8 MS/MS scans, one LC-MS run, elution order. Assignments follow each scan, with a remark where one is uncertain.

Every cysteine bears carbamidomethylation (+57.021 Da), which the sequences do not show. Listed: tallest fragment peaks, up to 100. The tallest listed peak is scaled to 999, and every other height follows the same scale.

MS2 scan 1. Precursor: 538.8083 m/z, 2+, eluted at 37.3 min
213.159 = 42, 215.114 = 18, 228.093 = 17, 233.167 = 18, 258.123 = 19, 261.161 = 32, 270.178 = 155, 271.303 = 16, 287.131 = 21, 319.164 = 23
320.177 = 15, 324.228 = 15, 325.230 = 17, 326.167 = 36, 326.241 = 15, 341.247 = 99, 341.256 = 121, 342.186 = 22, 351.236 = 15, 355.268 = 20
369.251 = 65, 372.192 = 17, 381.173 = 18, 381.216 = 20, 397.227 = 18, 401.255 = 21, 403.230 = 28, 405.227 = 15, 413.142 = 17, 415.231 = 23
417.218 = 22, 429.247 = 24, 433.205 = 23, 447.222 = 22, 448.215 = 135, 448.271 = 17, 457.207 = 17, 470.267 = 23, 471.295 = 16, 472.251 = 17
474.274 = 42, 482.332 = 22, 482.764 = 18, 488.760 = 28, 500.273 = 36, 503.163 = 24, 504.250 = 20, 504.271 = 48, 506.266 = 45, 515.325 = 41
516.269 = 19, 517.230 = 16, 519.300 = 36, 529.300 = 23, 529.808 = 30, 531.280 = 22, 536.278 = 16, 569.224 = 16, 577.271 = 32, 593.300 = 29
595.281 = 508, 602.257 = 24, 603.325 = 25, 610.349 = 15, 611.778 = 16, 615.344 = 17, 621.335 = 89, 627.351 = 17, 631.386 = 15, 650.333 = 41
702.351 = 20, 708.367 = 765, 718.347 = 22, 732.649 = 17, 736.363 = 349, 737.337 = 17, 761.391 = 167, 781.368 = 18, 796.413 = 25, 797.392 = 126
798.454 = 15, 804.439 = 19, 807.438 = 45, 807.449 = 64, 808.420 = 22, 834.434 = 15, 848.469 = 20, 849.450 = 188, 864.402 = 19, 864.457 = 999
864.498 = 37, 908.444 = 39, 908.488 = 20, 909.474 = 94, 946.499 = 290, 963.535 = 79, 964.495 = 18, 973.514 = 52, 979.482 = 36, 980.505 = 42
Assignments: y(5)+ (621.335); y(6)+ (708.367); y(7)+ (807.438); y(8)+ (864.457); b(2)+ (213.159); b(3)+ (270.178); b(4)+ (369.251); y(5)-H2O+ (603.325); b(4)-H2O+ (351.236); a(4)+ (341.256); parent-H2O++ (529.808)
Possible identities: {"VIGVSIDARF": "90%"}
Elemental formula: C49H81N13O14
Calculated mass: 1075.6026 Da
Bonds covered: 4 of 9
Observed mass: 1075.602 Da
Residues whose order the peaks leave open: V1-I2, I6-F10

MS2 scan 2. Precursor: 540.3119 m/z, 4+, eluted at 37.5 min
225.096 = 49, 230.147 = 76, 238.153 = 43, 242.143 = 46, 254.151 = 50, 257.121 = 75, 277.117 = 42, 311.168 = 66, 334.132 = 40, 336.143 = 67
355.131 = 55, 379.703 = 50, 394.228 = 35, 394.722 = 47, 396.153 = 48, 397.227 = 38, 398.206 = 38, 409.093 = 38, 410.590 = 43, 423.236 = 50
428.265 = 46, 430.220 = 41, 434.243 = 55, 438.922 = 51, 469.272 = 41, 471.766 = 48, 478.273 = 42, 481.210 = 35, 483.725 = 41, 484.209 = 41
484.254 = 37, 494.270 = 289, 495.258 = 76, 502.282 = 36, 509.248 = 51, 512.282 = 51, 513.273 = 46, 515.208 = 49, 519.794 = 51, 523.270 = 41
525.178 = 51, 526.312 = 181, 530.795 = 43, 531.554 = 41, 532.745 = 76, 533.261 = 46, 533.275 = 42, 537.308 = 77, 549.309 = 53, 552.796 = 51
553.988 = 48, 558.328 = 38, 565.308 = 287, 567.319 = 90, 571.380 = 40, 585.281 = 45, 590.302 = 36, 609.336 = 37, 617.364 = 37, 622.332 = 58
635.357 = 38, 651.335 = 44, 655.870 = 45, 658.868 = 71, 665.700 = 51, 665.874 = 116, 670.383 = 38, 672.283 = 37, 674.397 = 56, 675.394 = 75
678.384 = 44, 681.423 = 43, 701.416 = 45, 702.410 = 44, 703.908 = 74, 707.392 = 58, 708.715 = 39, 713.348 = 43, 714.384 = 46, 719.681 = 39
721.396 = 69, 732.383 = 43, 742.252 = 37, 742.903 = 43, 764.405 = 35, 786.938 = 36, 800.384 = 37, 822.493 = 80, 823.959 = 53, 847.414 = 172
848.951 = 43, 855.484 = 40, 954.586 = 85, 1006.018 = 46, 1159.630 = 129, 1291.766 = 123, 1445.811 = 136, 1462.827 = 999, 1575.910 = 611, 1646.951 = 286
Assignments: y(7)++ (428.265); y(8)+ (954.586); y(11)+ (1291.766); y(13)+++ (469.272); y(14)+ (1462.827); y(15)+ (1575.910); y(16)+ (1646.951); b(5)+ (512.282); y(14)-NH3+ (1445.811); b(4)-H2O+ (423.236); b(5)-H2O+ (494.270); b(5)-NH3+ (495.258); b(6)-H2O+ (565.308); int. HS (225.096)
Possible identities: {"QVVNAALGGGHSIVRPWLGVK": "90%"}
Elemental formula: C98H160N30O25
Calculated mass: 2157.2171 Da
Bonds covered: 7 of 20
Observed mass: 2157.218 Da
Residues whose order the peaks leave open: Q1-A5, H11-I13, R15-K21

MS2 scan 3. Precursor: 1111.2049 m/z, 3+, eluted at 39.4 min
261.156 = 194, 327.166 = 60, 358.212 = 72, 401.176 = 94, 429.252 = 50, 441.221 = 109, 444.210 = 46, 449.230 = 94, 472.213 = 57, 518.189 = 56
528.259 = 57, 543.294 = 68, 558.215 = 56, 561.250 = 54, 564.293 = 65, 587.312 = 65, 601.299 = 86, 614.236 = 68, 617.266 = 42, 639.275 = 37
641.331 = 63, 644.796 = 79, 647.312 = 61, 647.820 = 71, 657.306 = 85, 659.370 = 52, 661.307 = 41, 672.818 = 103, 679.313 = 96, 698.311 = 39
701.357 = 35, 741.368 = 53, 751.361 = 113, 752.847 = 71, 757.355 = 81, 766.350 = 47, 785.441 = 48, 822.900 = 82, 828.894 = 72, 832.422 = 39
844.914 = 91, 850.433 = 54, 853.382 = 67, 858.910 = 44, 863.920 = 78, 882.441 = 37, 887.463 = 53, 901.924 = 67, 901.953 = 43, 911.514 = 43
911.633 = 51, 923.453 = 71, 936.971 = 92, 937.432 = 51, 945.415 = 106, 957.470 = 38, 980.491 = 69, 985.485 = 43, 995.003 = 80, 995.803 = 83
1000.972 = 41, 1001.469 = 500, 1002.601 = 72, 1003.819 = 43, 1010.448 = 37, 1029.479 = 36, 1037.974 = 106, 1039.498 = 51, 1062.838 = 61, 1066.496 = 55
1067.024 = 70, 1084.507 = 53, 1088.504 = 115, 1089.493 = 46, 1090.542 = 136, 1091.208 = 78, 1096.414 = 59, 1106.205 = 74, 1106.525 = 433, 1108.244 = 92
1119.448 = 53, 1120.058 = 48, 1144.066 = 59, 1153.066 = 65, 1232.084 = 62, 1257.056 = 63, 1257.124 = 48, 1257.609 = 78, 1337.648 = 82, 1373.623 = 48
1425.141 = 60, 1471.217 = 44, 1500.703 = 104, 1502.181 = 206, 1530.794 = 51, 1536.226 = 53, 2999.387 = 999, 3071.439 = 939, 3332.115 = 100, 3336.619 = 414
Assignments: y(3)+ (441.221); y(4)+ (528.259); y(5)+ (641.331); y(11)+ (1257.609); y(12)++ (672.818); y(24)++ (1337.648); y(28)++ (1500.703); y(29)+ (3071.439); y(29)++ (1536.226); b(2)+ (261.156); b(4)+ (429.252); b(6)+ (587.312); b(16)++ (844.914); b(18)++ (936.971); b(21)++ (1066.496); y(14)-NH3++ (757.355); b(19)-H2O++ (985.485); b(20)-NH3++ (1029.479); int. APGT (327.166)
Possible identities: {"FLAPGTAYAHIAM(ox)EQAIADSGLSETELSHER": "45%", "FLAPGTAYAHIAM(ox)EQAIADSGLSETEISHER": "45%"}
Observed mass: 3330.593 Da

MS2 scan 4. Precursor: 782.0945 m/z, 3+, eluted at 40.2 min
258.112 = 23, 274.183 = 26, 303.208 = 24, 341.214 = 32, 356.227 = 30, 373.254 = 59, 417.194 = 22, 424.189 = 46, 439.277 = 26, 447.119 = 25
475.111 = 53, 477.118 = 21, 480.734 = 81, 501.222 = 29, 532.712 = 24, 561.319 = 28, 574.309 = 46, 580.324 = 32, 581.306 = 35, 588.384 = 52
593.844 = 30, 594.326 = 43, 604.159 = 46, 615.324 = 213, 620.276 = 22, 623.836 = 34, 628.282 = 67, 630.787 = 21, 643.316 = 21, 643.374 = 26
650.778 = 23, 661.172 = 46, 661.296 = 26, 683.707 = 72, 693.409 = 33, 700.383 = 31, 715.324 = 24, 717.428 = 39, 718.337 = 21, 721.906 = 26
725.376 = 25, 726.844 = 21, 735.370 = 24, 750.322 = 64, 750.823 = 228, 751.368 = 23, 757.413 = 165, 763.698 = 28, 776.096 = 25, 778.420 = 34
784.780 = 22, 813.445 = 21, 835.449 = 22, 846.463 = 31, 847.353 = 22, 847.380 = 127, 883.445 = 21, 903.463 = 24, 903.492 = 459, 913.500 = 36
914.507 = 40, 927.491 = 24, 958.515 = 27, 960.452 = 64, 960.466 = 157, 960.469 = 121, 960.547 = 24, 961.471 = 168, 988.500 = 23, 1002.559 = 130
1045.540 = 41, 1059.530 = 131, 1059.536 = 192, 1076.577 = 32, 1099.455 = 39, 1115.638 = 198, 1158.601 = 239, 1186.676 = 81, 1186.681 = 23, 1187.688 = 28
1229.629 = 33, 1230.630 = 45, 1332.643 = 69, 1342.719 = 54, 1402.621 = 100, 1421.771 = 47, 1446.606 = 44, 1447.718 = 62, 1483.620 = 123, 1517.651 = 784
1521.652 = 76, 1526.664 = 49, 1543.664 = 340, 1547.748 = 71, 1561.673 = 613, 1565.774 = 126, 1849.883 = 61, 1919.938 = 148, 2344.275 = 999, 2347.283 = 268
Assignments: y(5)+ (588.384); y(6)+ (717.428); y(7)+ (846.463); y(8)+ (903.492); y(9)+ (1002.559); y(10)+ (1115.638); y(11)+ (1186.681); y(11)++ (593.844); y(12)++ (643.374); b(8)+ (718.337); b(9)+ (847.380); b(9)++ (424.189); b(10)+ (960.466); b(10)++ (480.734); b(11)+ (1059.530); b(12)+ (1158.601); b(13)+ (1229.629); b(13)++ (615.324); b(14)+ (1342.719); b(22)-H2O++ (1076.577); parent-H2O+++ (776.096); parent+ (2344.275); b(10)+ iso1 (961.471); y(11)+ iso1 (1187.688); b(13)+ iso1 (1230.630)
Possible identities: {"KGDTATSGEIVVALVGEEATLKR": "99%"}
Elemental formula: C100H174N28O36
Calculated mass: 2343.2646 Da
Bonds covered: 11 of 22
Observed mass: 2343.262 Da
Residues whose order the peaks leave open: K1-G8, A19-R23

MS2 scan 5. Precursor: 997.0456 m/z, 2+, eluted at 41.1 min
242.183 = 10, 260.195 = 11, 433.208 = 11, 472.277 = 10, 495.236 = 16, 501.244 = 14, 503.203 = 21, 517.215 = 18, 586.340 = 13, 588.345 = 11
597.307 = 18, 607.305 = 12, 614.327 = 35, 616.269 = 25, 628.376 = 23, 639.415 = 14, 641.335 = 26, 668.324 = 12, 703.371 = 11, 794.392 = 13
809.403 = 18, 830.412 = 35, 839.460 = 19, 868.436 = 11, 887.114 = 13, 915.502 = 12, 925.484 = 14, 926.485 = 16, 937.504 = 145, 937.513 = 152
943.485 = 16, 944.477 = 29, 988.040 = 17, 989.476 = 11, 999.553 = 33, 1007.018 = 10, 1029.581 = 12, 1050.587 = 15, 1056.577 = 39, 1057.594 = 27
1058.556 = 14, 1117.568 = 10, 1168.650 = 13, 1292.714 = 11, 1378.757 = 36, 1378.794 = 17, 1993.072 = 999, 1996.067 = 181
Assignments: y(2)+ (260.195); y(4)+ (472.277); y(5)+ (628.376); y(8)+ (937.513); y(9)+ (1050.587); y(11)+ (1292.714); b(6)+ (614.327); b(8)+ (830.412); b(9)+ (943.485); b(10)+ (1056.577); b(6)-NH3+ (597.307); b(9)-H2O+ (925.484); a(6)+ (586.340); parent-H2O++ (988.040); parent+ (1993.072); b(9)-H2O+ iso1 (926.485)
Possible identities: {"LGLAQMSELIPPDRPDLK": "90%"}
Elemental formula: C88H149N23O27S
Calculated mass: 1992.0714 Da
Bonds covered: 8 of 17
Observed mass: 1992.077 Da
Residues whose order the peaks leave open: L1-M6, P11-D13, P15-D16, L17-K18

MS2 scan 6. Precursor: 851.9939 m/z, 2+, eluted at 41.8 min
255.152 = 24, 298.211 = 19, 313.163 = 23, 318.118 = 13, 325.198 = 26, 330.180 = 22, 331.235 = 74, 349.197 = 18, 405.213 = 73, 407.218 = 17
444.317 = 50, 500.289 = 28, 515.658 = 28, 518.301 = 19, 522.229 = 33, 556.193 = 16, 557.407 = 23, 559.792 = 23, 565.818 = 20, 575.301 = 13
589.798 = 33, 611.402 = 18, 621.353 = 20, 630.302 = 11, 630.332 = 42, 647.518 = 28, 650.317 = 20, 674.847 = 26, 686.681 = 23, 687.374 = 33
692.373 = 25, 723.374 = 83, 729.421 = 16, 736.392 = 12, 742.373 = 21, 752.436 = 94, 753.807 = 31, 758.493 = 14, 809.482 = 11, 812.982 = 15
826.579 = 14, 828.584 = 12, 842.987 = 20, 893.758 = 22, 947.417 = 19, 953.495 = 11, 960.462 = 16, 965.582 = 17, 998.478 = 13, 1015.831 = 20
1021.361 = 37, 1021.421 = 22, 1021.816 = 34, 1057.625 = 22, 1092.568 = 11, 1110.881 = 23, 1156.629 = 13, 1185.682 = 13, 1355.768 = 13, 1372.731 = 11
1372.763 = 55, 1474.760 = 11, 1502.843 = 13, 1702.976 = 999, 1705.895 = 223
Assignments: y(3)+ (331.235); y(4)+ (444.317); y(5)+ (557.407); y(7)+ (826.579); y(10)+ (1185.682); y(12)+ (1355.768); y(13)+ (1502.843); b(4)+ (405.213); b(5)+ (518.301); b(11)++ (630.332); b(12)+ (1372.763); b(3)-H2O+ (330.180); b(5)-H2O+ (500.289); parent-H2O++ (842.987); parent+ (1702.976)
Possible identities: {"TVFGIEDDRLILIAK": "99%"}
Elemental formula: C78H131N19O23
Calculated mass: 1701.9665 Da
Bonds covered: 8 of 14
Observed mass: 1701.973 Da
Residues whose order the peaks leave open: T1-V2, E6-D8, R9-L10, I13-K15

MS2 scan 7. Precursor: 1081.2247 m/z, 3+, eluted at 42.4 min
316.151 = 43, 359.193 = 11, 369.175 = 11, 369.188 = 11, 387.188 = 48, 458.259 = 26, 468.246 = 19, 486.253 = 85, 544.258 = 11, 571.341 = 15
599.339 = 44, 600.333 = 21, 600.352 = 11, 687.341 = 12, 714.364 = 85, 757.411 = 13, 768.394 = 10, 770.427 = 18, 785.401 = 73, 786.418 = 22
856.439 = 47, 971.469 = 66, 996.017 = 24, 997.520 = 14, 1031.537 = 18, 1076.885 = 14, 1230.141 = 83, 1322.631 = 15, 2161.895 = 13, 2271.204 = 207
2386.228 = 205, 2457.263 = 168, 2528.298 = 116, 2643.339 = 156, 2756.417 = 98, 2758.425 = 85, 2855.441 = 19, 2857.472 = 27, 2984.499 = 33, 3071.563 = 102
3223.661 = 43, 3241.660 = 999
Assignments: y(14)++ (770.427); y(21)+ (2271.204); y(22)+ (2386.228); y(23)+ (2457.263); y(24)+ (2528.298); y(25)+ (2643.339); y(27)+ (2855.441); y(28)+ (2984.499); y(29)+ (3071.563); b(4)+ (387.188); b(5)+ (486.253); b(6)+ (599.339); b(7)+ (714.364); b(8)+ (785.401); b(9)+ (856.439); b(10)+ (971.469); b(4)-H2O+ (369.175); b(5)-H2O+ (468.246); a(4)+ (359.193); a(5)+ (458.259); a(6)+ (571.341); a(8)+ (757.411); parent+ (3241.660); int. VSE (316.151); int. DRP (369.188)
Possible identities: {"AVSEVLDAADPIAGEYTLEVSSPGIDRPLTR": "90%"}
Elemental formula: C141H229N37O50
Calculated mass: 3240.6514 Da
Bonds covered: 10 of 30
Observed mass: 3240.652 Da
Residues whose order the peaks leave open: A1-V2, P11-T17, L18-R31

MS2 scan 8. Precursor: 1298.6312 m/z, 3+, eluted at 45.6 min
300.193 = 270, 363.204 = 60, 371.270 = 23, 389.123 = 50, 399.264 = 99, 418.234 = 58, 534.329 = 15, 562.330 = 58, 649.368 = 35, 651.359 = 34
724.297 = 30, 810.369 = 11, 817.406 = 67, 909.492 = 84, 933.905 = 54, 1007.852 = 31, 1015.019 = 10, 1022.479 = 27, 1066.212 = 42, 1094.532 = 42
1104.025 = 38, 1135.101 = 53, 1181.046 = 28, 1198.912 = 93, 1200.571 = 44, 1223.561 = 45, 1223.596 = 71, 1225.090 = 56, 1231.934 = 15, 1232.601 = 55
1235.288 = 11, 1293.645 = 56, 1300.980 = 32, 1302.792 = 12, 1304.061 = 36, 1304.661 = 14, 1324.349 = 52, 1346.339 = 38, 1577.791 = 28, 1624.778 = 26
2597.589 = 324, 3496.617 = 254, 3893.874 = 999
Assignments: y(23)++ (1223.596); y(35)+++ (1198.912); y(36)+++ (1231.934); b(3)+ (300.193); b(4)+ (399.264); b(5)+ (562.330); b(6)+ (649.368); b(16)+ (1577.791); b(23)++ (1181.046); b(8)-H2O+ (817.406); a(4)+ (371.270)
Possible identities: {"TVVVYSDADAGSLAVEMADETVHIGASPANQSYLVADK": "60%"}
Observed mass: 3892.872 Da

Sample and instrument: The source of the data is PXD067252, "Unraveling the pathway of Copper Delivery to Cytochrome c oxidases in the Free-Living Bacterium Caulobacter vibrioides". The sample was taken from Caulobacter vibrioides NA1000. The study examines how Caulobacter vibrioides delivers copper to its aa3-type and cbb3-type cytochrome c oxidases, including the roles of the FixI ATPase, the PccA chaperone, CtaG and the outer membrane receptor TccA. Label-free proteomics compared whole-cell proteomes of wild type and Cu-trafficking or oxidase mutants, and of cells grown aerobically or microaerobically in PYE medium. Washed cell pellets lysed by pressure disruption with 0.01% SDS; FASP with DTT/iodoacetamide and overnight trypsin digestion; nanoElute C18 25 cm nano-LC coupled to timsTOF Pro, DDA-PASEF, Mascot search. The proteins were cleaved with trypsin. Source instrument: timsTOF Pro.